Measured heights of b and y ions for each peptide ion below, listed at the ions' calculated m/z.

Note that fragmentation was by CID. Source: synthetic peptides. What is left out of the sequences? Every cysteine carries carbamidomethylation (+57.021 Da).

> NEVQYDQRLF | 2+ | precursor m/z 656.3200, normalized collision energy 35
#1 244.093|28% (b2)
#2 279.170|9% (y2)
#3 343.161|46% (b3)
#4 421.214|1% (y6²⁺)
#5 435.271|19% (y3)
#6 471.220|11% (b4)
#7 485.243|2% (y7²⁺)
#8 517.239|81% (b8²⁺)
#9 534.777|12% (y8²⁺)
#10 563.330|26% (y4)
#11 573.781|100% (b9²⁺)
#12 599.299|2% (y9²⁺)
#13 634.283|18% (b5)
#14 678.357|31% (y5)
#15 749.310|10% (b6)
#16 841.420|60% (y6)
#17 877.369|6% (b7)
#18 969.479|67% (y7)
#19 1033.470|18% (b8)
#20 1068.547|33% (y8)
#21 1146.554|3% (b9)
#22 1197.590|1% (y9)

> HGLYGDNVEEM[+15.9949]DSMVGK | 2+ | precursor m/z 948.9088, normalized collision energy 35
#1 303.203|17% (y3)
#2 308.172|17% (b3)
#3 434.243|12% (y4)
#4 471.235|31% (b4)
#5 493.222|4% (b9²⁺)
#6 521.215|86% (y9²⁺)
#7 521.275|86% (y5)
#8 528.257|18% (b5)
#9 557.744|4% (b10²⁺)
#10 631.261|9% (b11²⁺)
#11 636.302|21% (y6)
#12 643.283|100% (b6)
#13 685.284|1% (y12²⁺)
#14 688.775|7% (b12²⁺)
#15 713.795|4% (y13²⁺)
#16 732.291|34% (b13²⁺)
#17 757.326|22% (b7)
#18 783.338|39% (y7)
#19 795.327|13% (y14²⁺)
#20 797.811|11% (b14²⁺)
#21 847.345|9% (b15²⁺)
#22 851.869|13% (y15²⁺)
#23 856.395|93% (b8)
#24 875.856|8% (b16²⁺)
#25 880.379|38% (y16²⁺)
#26 912.380|58% (y8)
#27 985.437|56% (b9)
#28 1041.423|68% (y9)
#29 1114.480|46% (b10)
#30 1140.491|17% (y10)
#31 1254.534|97% (y11)
#32 1261.515|18% (b11)
#33 1369.561|20% (y12)
#34 1376.542|75% (b12)
#35 1426.583|63% (y13)
#36 1463.574|11% (b13)
#37 1589.646|53% (y14)
#38 1594.615|22% (b14)
#39 1693.683|49% (b15)
#40 1702.730|28% (y15)
#41 1750.705|16% (b16)
#42 1759.751|18% (y16)

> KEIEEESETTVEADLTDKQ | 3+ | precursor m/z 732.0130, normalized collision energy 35
#1 246.127|1% (y4²⁺)
#2 258.145|4% (b2)
#3 275.171|3% (y2)
#4 315.161|1% (b5²⁺)
#5 360.182|1% (y6²⁺)
#6 371.229|3% (b3)
#7 390.198|5% (y3)
#8 423.198|1% (b7²⁺)
#9 460.222|3% (y8²⁺)
#10 491.246|5% (y4)
#11 500.271|4% (b4)
#12 538.243|3% (b9²⁺)
#13 560.280|2% (y10²⁺)
#14 588.767|5% (b10²⁺)
#15 604.330|8% (y5)
#16 610.804|4% (y11²⁺)
#17 629.314|15% (b5)
#18 638.301|8% (b11²⁺)
#19 675.325|10% (y12²⁺)
#20 702.822|12% (b12²⁺)
#21 718.841|8% (y13²⁺)
#22 719.357|32% (y6)
#23 738.341|2% (b13²⁺)
#24 758.357|3% (b6)
#25 790.394|6% (y7)
#26 795.854|7% (b14²⁺)
#27 845.389|3% (b7)
#28 847.884|4% (y15²⁺)
#29 852.397|9% (b15²⁺)
#30 902.920|12% (b16²⁺)
#31 912.405|3% (y16²⁺)
#32 919.437|8% (y8)
#33 960.434|15% (b17²⁺)
#34 968.947|16% (y17²⁺)
#35 974.431|5% (b8)
#36 1018.505|4% (y9)
#37 1024.481|100% (b18²⁺)
#38 1033.468|10% (y18²⁺)
#39 1075.479|4% (b9)
#40 1119.553|1% (y10)
#41 1176.527|1% (b10)
#42 1220.600|1% (y11)
#43 1275.595|3% (b11)
#44 1404.638|1% (b12)
#45 1475.675|1% (b13)
#46 1703.786|1% (b15)

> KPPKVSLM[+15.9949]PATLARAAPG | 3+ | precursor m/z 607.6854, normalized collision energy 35
#1 173.092|5% (y2)
#2 226.155|4% (b2)
#3 236.137|1% (y5²⁺)
#4 244.129|1% (y3)
#5 271.656|1% (y6²⁺)
#6 315.166|1% (y4)
#7 323.208|1% (b3)
#8 328.198|1% (y7²⁺)
#9 375.747|1% (b7²⁺)
#10 378.722|1% (y8²⁺)
#11 451.303|1% (b4)
#12 471.267|4% (y5)
#13 536.284|3% (y11²⁺)
#14 542.305|20% (y6)
#15 550.371|20% (b5)
#16 583.834|6% (b11²⁺)
#17 592.826|1% (y12²⁺)
#18 636.342|1% (y13²⁺)
#19 637.403|1% (b6)
#20 640.376|6% (b12²⁺)
#21 655.389|19% (y7)
#22 675.894|4% (b13²⁺)
#23 685.877|1% (y14²⁺)
#24 750.487|6% (b7)
#25 753.945|5% (b14²⁺)
#26 756.436|56% (y8)
#27 789.463|6% (b15²⁺)
#28 798.451|23% (y16²⁺)
#29 824.982|100% (b16²⁺)
#30 827.473|7% (y9)
#31 846.977|49% (y17²⁺)
#32 873.508|1% (b17²⁺)
#33 897.523|22% (b8)
#34 924.526|51% (y10)
#35 994.575|1% (b9)
#36 1065.613|1% (b10)
#37 1071.562|1% (y11)
#38 1166.660|1% (b11)
#39 1184.646|1% (y12)
#40 1271.678|1% (y13)
#41 1279.744|1% (b12)
#42 1350.781|1% (b13)
#43 1370.746|1% (y14)

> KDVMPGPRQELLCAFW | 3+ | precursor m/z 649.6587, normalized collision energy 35
#1 205.097|7% (y1)
#2 244.129|1% (b2)
#3 286.149|1% (b5²⁺)
#4 343.198|1% (b3)
#5 352.166|5% (y2)
#6 363.186|1% (b7²⁺)
#7 423.203|2% (y3)
#8 441.237|1% (b8²⁺)
#9 474.238|1% (b4)
#10 505.266|1% (b9²⁺)
#11 569.787|1% (b10²⁺)
#12 571.291|1% (b5)
#13 583.233|3% (y4)
#14 626.329|5% (b11²⁺)
#15 628.312|3% (b6)
#16 660.332|1% (y10²⁺)
#17 682.871|9% (b12²⁺)
#18 688.843|1% (y11²⁺)
#19 696.317|1% (y5)
#20 737.369|1% (y12²⁺)
#21 798.405|28% (b14²⁺)
#22 802.889|1% (y13²⁺)
#23 809.401|1% (y6)
#24 852.423|2% (y14²⁺)
#25 871.939|100% (b15²⁺)
#26 881.466|1% (b8)
#27 909.937|4% (y15²⁺)
#28 938.444|1% (y7)
#29 1009.525|1% (b9)
#30 1138.567|1% (b10)